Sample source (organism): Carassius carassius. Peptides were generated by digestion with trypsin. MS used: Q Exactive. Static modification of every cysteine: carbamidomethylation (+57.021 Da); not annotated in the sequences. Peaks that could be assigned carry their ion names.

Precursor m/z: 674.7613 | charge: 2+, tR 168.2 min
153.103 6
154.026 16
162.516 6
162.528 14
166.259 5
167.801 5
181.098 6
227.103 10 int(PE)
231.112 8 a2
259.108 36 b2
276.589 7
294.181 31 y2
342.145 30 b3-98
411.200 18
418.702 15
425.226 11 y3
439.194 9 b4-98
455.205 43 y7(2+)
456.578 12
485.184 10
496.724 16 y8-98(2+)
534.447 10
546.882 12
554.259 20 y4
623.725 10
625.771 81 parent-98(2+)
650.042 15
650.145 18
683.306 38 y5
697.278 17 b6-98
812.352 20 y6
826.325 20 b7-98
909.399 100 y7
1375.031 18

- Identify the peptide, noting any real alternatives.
  [-17.0265]-QFT[+79.9663]PEEEMFK
Chance of being right: 0.99

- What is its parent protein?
  Ankyrin-2 isoform X1 (LOC113044307, A0A6P6JJN4, Carassius auratus), residues 2552 to 2561 (other genes whose proteins hold it: 1).

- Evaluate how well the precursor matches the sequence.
  Expected m/z 674.7620; deviation -1.0 ppm.

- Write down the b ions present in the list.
  b2.